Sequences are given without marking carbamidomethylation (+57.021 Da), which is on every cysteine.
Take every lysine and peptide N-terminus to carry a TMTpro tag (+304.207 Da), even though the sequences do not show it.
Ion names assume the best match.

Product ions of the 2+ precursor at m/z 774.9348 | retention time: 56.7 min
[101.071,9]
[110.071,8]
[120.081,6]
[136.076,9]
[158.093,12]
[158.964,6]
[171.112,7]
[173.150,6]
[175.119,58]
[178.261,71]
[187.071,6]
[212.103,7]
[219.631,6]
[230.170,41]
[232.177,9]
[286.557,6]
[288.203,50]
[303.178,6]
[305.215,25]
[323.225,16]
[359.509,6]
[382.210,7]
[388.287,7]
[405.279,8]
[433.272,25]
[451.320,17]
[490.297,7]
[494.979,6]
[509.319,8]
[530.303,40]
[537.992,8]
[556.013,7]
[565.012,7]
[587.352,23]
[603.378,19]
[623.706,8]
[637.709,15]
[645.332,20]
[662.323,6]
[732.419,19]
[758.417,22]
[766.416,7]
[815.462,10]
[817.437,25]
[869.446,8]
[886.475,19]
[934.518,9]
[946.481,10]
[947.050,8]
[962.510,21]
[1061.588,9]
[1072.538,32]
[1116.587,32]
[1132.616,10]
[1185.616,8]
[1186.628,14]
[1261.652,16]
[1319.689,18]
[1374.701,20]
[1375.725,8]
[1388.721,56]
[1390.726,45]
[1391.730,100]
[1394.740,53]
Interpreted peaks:
175.119 y1
288.203 y2
587.352 y5
817.437 y7
946.481 y8
1116.587 y10
433.272 b1
490.297 b2
603.378 b3
732.419 b4
962.510 b6
1061.588 b7
1132.616 b8
1261.652 b9
158.093 y1-17
815.462 b5-18
405.279 a1
934.518 a6
766.416 parent-17^2+
101.071 imm(Q)
305.215 tag ion
Peptide: QGLETEVAELR 0.99
Matched intensity: 34%
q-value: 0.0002
Protein match: Lamin-B2 (Lmnb2, P21619)
Location: 149-159
Species: Mus musculus
Order not shown by the fragments: T5-E6

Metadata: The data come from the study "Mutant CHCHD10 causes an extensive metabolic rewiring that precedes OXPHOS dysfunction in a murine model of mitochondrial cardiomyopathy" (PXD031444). Sample origin: Mus musculus. Recorded for this sample: material: heart. Enzyme used for proteolysis: trypsin. The spectra come from Orbitrap Fusion Lumos, and fragmentation was by HCD.